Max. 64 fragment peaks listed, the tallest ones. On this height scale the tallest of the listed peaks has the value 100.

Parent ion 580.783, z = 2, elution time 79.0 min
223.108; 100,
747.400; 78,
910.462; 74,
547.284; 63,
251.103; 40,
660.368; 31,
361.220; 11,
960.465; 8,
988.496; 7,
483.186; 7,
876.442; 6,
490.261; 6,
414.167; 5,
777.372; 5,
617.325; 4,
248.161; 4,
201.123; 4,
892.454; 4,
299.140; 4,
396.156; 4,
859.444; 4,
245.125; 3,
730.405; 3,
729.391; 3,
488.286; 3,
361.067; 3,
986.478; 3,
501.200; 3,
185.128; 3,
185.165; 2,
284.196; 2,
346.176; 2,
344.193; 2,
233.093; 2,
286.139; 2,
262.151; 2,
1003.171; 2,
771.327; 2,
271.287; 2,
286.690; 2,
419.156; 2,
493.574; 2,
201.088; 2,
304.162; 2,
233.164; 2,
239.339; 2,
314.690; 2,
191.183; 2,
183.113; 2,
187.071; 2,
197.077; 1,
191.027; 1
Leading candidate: SYYSIGEVSR
Confidence: 0.99
Formula: C51H77N13O18 | Matched intensity: 84% | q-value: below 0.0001 | Taxon: Chlorobaculum tepidum | Precursor neutral mass: 1159.551 Da | Residues the ladder does not order: S1-Y2, S9-R10
Fragment matches:
| m/z | ion |
|---|---|
| 183.113 | int SI-H2O |
| 187.071 | int GE |
| 201.123 | int SI |
| 223.108 | a2 |
| 233.093 | b2-H2O |
| 245.125 | y2-NH3 |
| 251.103 | b2 |
| 262.151 | y2 |
| 286.139 | int GEV |
| 344.193 | y3-NH3 |
| 361.220 | y3 |
| 396.156 | b3-H2O |
| 414.167 | b3 |
| 483.186 | b4-H2O |
| 490.261 | y4 |
| 501.200 | b4 |
| 547.284 | y5 |
| 660.368 | y6 |
| 729.391 | y7-H2O |
| 747.400 | y7 |
| 892.454 | y8-H2O |
| 910.462 | y8 |

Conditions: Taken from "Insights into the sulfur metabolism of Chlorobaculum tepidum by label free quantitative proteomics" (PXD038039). The biological source of the sample is Chlorobaculum tepidum TLS. Digest: trypsin. Dissociation method: HCD.